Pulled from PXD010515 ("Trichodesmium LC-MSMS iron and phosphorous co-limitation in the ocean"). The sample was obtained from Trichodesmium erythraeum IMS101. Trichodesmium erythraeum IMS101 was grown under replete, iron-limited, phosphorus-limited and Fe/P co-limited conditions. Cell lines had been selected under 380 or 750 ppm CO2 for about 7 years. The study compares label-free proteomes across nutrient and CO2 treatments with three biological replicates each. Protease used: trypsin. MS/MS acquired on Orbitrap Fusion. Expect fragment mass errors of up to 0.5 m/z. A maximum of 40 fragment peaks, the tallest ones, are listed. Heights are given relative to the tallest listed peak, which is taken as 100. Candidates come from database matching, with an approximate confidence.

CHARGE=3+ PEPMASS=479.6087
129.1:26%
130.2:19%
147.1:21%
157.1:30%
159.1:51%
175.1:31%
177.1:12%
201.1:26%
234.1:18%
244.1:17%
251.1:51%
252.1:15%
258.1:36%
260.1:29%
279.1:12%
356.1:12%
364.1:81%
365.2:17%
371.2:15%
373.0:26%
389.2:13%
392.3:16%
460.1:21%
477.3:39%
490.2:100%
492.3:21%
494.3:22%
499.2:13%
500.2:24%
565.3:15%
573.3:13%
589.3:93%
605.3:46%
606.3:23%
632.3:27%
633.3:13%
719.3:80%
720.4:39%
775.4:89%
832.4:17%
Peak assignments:
589.3 → b10++
364.1 → b3+
719.3 → y6+
251.1 → b2+
605.3 → b5+
720.4 → y6+ isotope
477.3 → b4+
260.1 → y2+
632.3 → y5+
129.1 → y1-H2O+
500.2 → y4-NH3+
606.3 → b5+ isotope
147.1 → y1+
365.2 → b3+ isotope
832.4 → y7+
371.2 → y3-H2O+
633.3 → y5+ isotope
389.2 → y3+
499.2 → y4-H2O+
Peptide call: IHLLQLSDQELK
Certainty: 99%
Elemental formula: C64H109N17O20; Error: +0.6 ppm; Explained intensity: 52%; Backbone bonds with an ion: 9 of 11; Taxon: Trichodesmium erythraeum; Stretches of unproven order: I1-H2, D8-Q9